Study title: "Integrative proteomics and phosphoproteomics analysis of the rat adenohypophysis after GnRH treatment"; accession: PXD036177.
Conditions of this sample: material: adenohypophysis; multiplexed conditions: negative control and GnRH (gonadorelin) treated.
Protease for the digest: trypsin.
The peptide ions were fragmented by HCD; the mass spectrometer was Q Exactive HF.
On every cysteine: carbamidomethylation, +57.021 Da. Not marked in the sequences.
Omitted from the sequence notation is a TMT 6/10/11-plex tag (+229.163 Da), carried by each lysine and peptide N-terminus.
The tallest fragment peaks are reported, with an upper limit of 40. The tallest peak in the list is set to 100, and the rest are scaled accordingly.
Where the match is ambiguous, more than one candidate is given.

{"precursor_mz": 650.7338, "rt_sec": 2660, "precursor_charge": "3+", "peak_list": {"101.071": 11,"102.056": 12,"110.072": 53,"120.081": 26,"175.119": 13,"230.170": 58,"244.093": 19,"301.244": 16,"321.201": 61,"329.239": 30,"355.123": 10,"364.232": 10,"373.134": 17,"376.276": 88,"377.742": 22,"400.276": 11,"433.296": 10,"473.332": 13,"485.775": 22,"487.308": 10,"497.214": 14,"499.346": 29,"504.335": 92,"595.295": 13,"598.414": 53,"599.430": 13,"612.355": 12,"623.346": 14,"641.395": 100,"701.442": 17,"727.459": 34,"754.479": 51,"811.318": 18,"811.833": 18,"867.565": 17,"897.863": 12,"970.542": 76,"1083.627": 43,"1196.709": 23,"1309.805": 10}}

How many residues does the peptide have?
Its length is 13 residues.

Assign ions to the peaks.
376.276 = y1 +K, 504.335 = y2 +Q, 641.395 = y3 +H, 321.201 = y3^2+, 754.479 = y4 +I, 377.742 = y4^2+, 867.565 = y5 +I, 329.239 = b1 +V, 400.276 = b2 +A, 499.346 = b3 +V, 598.414 = b4 +V, 727.459 = b5 +E, 970.542 = b7 +QD, 1083.627 = b8 +L, 1196.709 = b9 +I, 1309.805 = b10 +I, 487.308 = y2-NH3, 301.244 = a1, 244.093 = internal-QD, 355.123 = internal-EQD-H2O, 364.232 = internal-IIH, 373.134 = internal-EQD, 101.071 = imm Q, 102.056 = imm E, 110.072 = imm H, 230.170 = whole tag

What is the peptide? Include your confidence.
VAVVEQDLIIHQK (99%)